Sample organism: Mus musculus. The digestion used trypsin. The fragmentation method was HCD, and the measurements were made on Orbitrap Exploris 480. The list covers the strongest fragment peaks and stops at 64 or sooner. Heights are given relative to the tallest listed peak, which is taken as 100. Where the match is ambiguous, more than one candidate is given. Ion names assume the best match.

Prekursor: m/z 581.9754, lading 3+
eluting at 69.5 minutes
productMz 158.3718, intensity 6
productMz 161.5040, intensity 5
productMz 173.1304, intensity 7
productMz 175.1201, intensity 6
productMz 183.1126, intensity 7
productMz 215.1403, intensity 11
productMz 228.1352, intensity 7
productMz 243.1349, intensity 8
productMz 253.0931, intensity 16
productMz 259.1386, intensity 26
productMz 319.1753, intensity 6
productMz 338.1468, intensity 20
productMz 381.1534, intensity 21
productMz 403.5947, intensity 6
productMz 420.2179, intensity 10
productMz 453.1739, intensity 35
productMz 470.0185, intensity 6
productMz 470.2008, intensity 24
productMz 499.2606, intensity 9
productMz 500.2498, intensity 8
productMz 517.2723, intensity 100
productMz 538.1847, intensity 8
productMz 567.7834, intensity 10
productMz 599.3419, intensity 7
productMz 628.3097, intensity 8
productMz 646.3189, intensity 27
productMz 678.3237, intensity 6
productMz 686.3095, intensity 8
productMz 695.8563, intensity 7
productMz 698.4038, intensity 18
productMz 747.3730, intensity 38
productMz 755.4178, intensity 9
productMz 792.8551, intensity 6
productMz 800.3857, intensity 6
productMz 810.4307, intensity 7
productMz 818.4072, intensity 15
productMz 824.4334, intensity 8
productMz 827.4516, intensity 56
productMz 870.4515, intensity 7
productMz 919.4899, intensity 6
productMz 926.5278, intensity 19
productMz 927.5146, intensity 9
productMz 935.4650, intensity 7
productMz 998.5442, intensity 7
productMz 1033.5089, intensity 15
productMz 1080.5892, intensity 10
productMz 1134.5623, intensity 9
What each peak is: 175.12 (y1), 319.18 (y3), 420.22 (y4), 517.27 (y5), 259.14 (y5++), 646.32 (y6), 747.37 (y7), 818.41 (y8), 599.34 (b5), 698.40 (b6), 827.45 (b7), 926.53 (b8), 499.26 (y5-H2O), 500.25 (y5-NH3), 628.31 (y6-H2O), 800.39 (y8-H2O), 686.31 (y13-H2O++), 810.43 (b7-NH3), 1080.59 (b10-H2O), 215.14 (int(LE-CO)), 243.13 (int(LE))
Sequence: KLLEDVEVATEPTGSR
Probability correct: 99%
Modifications: none
Molecular formula: C74H126N20O28
Precursor mass error: -0.4 ppm
Taxon: Mus musculus
Observed mass: 1742.904 Da